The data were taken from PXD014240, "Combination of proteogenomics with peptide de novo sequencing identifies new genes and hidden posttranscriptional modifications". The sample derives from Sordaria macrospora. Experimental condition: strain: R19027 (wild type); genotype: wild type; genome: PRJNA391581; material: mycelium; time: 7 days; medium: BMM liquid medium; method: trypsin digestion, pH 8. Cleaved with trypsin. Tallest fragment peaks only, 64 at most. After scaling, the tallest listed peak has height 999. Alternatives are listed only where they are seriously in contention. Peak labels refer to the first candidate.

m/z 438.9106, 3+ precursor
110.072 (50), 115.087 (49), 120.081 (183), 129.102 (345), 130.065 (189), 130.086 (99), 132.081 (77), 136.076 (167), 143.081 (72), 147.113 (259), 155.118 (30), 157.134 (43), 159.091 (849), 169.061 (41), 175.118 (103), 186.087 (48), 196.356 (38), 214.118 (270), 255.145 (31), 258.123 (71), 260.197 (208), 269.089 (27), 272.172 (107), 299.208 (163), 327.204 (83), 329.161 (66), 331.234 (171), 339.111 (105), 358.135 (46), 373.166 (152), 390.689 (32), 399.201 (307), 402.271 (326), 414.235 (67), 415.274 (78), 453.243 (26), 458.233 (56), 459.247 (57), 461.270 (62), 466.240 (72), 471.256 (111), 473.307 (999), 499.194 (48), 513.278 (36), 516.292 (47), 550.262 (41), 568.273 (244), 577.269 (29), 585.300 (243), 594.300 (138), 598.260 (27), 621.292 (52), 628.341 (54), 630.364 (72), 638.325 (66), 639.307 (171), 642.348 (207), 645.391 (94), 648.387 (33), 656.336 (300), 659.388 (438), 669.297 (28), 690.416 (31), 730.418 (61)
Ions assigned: 147.11 y1 +K, 260.20 y2 +L, 331.23 y3 +A, 402.27 y4 +A, 473.31 y5 +A, 659.39 y6 +W, 730.42 y7 +A, 299.21 b3 +KAV, 414.24 b4 +D, 471.26 b5 +G, 585.30 b6 +N, 656.34 b7 +A, 129.10 y1-H2O, 130.09 y1-NH3, 453.24 b5-H2O, 568.27 b6-NH3, 638.33 b7-H2O, 639.31 b7-NH3, 628.34 a7, 115.09 internal AA-CO, 143.08 internal AA, 186.09 internal NA, 214.12 internal AAA, 258.12 internal AW, 327.20 internal AAAL, 329.16 internal AWA, 358.14 internal DGNA, 159.09 immonium W
Ranked matches: {"KAVDGNAWAAALK": "99%"}
Mods: none | Theoretical neutral mass: 1313.7092 Da | Precursor mass error: +0.6 ppm | Matched intensity: 67% | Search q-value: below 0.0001 | Taxon: Sordaria macrospora | Residues the ladder does not order: K1-V3